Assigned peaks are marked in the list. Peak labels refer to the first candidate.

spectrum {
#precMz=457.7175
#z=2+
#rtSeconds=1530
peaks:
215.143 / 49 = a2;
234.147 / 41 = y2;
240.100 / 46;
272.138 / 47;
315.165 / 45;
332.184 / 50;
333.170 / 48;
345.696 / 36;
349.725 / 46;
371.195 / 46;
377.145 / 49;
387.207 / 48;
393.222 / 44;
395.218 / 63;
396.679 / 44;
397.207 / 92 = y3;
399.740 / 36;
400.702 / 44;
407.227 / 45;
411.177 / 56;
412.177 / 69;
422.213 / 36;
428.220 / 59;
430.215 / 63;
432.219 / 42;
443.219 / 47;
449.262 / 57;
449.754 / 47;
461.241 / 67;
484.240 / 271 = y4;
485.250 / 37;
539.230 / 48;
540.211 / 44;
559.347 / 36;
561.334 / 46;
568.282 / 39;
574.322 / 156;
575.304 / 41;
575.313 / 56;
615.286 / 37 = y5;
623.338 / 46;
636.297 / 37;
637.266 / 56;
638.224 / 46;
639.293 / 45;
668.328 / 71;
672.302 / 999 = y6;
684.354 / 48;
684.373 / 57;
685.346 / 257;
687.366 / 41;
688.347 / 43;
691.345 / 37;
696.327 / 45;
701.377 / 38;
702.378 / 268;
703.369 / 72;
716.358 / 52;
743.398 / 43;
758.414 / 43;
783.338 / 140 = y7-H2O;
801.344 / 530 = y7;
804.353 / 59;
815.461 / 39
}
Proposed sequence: LEGMSYSK
Estimated probability: 0.99
Modifications: none
Formula: C39H63N9O14S
Monoisotopic mass: 913.4215 Da
Share of listed intensity explained: 40%
Bonds covered: 6 of 7
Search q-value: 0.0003

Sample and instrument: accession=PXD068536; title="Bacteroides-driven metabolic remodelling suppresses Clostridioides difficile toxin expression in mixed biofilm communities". The sample was taken from Phocaeicola dorei CL02T00C15. Experimental condition: strain: CL02T00C15; medium: SAB+ broth. Enzyme: trypsin. The instrument in this experiment was timsTOF Pro.